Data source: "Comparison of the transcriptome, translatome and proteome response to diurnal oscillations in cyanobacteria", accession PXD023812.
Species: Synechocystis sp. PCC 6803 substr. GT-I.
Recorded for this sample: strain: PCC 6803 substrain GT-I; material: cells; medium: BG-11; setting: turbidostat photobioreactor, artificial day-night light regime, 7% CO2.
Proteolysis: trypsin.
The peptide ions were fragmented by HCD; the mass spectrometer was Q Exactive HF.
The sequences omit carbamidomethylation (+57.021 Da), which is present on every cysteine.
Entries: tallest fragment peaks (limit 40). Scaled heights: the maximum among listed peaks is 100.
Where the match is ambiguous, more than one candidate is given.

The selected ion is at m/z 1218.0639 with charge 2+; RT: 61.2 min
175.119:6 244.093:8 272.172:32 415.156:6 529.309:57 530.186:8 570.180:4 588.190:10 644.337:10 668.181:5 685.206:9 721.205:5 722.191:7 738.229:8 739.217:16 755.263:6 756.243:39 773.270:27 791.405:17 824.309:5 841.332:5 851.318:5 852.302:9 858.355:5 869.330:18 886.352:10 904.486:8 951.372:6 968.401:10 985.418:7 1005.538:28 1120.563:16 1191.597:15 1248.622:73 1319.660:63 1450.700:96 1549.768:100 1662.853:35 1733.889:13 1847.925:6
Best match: NEDNDNAIVMAGADTLFDGSIPR
Probability correct: 99%
Other possibilities: none found
PTMs: none | Molecular formula: C101H159N29O39S | Theoretical neutral mass: 2434.1071 Da | Share of listed intensity explained: 90% | Protein: Ycf39 protein (ycf39, P74029) | Residues: 155-177 | Precursor neutral mass: 2434.113 Da | Order taken from the database: N1-E2, D3-D5, G19-I21
Explained peaks: 1549.768 [y15] | 1450.700 [y14] | 1248.622 [y12] | 1319.660 [y13] | 529.309 [y5] | 756.243 [b7-NH3] | 1662.853 [y16] | 272.172 [y2] | 1005.538 [y9] | 773.270 [b7] | 869.330 [b8-NH3] | 791.405 [y7] | 1120.563 [y10] | 1191.597 [y11] | 1733.889 [y17] | 886.352 [b8] | 588.190 [b5] | 968.401 [b9-NH3] | 644.337 [y6] | 685.206 [b6-NH3] | 904.486 [y8] | 244.093 [b2] | 985.418 [b9] | 175.119 [y1] | 1847.925 [y18] | 415.156 [int. NDNA] | 755.263 [b7-H2O] | 858.355 [a8] | 570.180 [b5-H2O]